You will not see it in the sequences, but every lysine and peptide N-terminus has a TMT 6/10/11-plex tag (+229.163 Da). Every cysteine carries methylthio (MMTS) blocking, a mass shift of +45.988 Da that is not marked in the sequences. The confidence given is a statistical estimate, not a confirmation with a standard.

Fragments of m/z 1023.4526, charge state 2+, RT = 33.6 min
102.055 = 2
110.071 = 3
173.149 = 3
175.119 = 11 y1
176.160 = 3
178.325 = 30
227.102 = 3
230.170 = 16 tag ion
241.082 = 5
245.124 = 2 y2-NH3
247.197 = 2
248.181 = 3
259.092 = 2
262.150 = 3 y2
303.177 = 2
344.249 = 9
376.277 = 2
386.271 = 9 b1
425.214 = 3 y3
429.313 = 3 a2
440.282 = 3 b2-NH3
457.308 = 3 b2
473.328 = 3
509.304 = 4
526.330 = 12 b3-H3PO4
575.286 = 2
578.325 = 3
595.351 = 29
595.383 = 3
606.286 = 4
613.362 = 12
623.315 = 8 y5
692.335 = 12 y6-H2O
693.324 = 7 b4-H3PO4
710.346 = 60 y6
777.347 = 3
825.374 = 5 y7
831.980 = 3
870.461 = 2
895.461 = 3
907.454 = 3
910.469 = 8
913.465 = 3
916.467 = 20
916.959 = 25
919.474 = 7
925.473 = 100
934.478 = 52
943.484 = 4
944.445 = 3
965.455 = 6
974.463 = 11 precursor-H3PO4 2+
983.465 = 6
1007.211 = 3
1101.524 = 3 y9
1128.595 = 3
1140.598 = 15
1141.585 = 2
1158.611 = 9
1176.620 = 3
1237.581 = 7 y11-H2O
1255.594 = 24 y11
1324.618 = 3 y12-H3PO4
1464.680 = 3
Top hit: RAS[Phospho]S[Phospho]PGYIDSPTYSR
How sure: 99%
Competing matches: none
PTMs: phosphorylation on S3 and phosphorylation on S4 | Molecular formula: C79[13C]4H131N22[15N]O33P2 | Monoisotopic mass: 2044.8859 Da | Error: +2.3 ppm | Intensity explained: 33% | Cleavages seen: 10 of 14 | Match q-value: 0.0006 | Protein's organism: Mus musculus | Neutral mass: 2044.891 Da

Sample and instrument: The sample was prepared from Mus musculus. Conditions of this sample: strain: C57BL/6J; material: quadriceps muscle; extract: TiO2 phosphopeptide enrichment (acetyl-lysine flow-through); sex: male; mixed groups: young, aged, aged + Corylin, pooled reference. Digestion protease: trypsin. What were the spectra measured on? Orbitrap Fusion Lumos.